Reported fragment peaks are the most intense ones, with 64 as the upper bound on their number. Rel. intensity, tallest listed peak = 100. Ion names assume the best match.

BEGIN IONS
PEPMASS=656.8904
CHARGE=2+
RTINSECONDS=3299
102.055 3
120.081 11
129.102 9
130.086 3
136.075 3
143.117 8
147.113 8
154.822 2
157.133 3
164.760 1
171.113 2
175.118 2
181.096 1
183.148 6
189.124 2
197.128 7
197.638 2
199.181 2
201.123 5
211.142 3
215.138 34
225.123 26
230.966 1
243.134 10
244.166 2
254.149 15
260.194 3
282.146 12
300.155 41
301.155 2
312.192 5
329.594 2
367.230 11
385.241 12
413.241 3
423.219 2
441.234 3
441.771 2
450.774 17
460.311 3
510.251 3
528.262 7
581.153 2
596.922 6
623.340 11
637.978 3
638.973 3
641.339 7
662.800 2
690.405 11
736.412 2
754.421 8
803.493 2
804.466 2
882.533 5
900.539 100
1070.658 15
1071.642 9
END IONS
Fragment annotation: 147.113 = y1 +K, 260.194 = y2 +I, 460.311 = y4 +SI, 690.405 = y6 +TE, 803.493 = y7 +L, 900.539 = y8 +P, 450.774 = y8++, 1070.658 = y10 +GL, 243.134 = b2 +EL, 300.155 = b3 +G, 413.241 = b4 +L, 129.102 = y1-H2O, 130.086 = y1-NH3, 882.533 = y8-H2O, 441.771 = y8-H2O++, 225.123 = b2-H2O, 282.146 = b3-H2O, 102.055 = a1, 215.138 = a2, 143.117 = int LG-CO, 171.113 = int LG, 201.123 = int SI, 312.192 = int PLT, 441.234 = int PLTE
Leading candidate: ELGLPLTESIIK, almost certain
PTMs: none; Elemental formula: C60H105N13O19; Calculated mass: 1311.7650 Da; Intensity explained: 68%; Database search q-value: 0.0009; Species: Bacillus subtilis; Measured neutral mass: 1311.766 Da; Residues whose order the peaks leave open: E1-L2, T7-E8, S9-I10

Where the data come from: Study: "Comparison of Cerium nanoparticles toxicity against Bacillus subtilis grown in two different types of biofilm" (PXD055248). Origin (species): Bacillus subtilis. Sample details: strain: NCIB3610. Enzyme used for proteolysis: trypsin. Tandem mass spectra were obtained on Q Exactive.